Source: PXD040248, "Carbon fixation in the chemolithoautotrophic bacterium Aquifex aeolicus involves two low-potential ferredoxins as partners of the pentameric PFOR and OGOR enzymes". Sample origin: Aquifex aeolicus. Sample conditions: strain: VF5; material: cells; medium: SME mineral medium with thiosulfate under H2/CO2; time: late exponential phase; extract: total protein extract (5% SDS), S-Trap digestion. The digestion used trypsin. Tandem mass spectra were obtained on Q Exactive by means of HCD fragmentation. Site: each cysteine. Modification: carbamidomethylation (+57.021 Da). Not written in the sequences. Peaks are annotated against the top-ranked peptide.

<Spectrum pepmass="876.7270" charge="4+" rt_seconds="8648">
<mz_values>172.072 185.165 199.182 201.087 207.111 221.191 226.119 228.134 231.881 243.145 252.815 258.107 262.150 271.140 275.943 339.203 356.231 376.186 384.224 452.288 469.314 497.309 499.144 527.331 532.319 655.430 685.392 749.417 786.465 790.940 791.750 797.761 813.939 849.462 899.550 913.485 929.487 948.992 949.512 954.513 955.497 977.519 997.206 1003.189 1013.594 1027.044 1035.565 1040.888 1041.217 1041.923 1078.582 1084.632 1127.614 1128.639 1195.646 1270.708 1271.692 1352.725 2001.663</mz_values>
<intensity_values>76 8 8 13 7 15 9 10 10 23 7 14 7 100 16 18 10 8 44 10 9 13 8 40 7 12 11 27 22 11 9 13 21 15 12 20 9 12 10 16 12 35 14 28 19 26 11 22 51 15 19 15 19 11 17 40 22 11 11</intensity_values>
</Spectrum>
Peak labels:
527.33 y5
655.43 y6 +K
786.47 y7 +M
899.55 y8 +I
1013.59 y9 +N
1084.63 y10 +A
1270.71 y12 +DA
685.39 y13 2+ +V
749.42 y15 2+ +GA
813.94 y16 2+ +E
849.46 y17 2+ +A
913.49 y19 2+ +GA
948.99 y20 2+ +A
977.52 y21 2+ +G
1027.04 y22 2+ +V
1195.65 y25 2+ +HTV
1003.19 y30 3+
1040.89 y31 3+ +L
1078.58 y32 3+ +I
172.07 b2 +GN
271.14 b3 +V
384.22 b4 +I
497.31 b5 +L
1352.73 b12
243.15 a3
356.23 a4
469.31 a5
201.09 int AE
228.13 int NI
258.11 int AEG
376.19 int FID
1041.22 y31 3+ M+1
Likeliest peptide: GNVILFIDEIHTVVGAGAAEGAVDAANIMKPALAR
P(correct): 90%
Matched intensity: 72%
Backbone bonds with an ion: 21 of 34
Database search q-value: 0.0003
Protein: Chaperone protein ClpB (clpB, O67588)
Position in protein: 404-438
Precursor neutral mass: 3502.879 Da
Stretches of unproven order: G1-N2, F6-I10, H11-T12, G17-A18, G21-A22, D24-A25, P31-R35